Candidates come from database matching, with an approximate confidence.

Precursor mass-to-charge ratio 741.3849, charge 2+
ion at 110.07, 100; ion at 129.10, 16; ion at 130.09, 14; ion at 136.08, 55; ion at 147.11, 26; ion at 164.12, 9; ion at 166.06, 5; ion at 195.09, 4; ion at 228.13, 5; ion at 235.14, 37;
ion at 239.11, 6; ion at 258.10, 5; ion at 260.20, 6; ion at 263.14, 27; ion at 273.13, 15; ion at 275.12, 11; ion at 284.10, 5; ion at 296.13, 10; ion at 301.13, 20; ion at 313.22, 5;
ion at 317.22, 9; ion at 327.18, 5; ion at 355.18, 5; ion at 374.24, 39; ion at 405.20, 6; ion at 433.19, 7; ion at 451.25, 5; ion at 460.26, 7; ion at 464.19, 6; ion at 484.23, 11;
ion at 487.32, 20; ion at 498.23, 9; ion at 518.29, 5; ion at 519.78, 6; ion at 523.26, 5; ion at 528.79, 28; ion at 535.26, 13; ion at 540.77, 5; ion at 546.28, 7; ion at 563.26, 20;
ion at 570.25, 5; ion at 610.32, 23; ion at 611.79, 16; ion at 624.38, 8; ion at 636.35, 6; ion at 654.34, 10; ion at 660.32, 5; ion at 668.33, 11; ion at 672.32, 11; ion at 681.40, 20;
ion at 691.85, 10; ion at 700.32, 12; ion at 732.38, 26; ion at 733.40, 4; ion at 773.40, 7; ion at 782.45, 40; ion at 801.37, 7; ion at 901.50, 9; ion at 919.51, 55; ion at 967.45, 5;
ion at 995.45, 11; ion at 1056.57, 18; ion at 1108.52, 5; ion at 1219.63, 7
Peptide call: VYYHHTGHIGGIK (very high, 99%)
Modified residues: none | Chemical formula: C69H100N20O17 | Calculated mass: 1480.7575 Da | Bonds covered: 12 of 12 | Residues whose order the peaks leave open: none
Peak annotations: 110.07 imm H, 136.08 imm Y, 919.51 y9, 782.45 y8, 374.24 y4, 235.14 a2, 528.79 y10 2+, 263.14 b2, 147.11 y1, 732.38 prec-H2O 2+, 610.32 y11 2+, 487.32 y5, 563.26 b4, 301.13 int(YH), 681.40 y7, 1056.57 y10, 129.10 y1-H2O, 611.79 b11 2+, 273.13 int(YH-CO), 130.09 y1-NH3, 535.26 a4, 700.32 b5, 275.12 int(HH), 995.45 b8, 672.32 a5, 668.33 b12 2+, 296.13 int(HTG), 691.85 y12 2+, 901.50 y9-H2O, 498.23 b8 2+, 317.22 y3, 624.38 y6, 460.26 y9 2+, 433.19 int(HHTG), 1219.63 y11, 801.37 b6, 260.20 y2, 519.78 y10-H2O 2+, 239.11 int(HT), 464.19 int(YYH), 451.25 y9-H2O 2+, 967.45 a8, 228.13 int(IGG), 1108.52 b9, 195.09 int(GH)

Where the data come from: Enzymatic digestion was performed using trypsin. Fragmentation mode: HCD.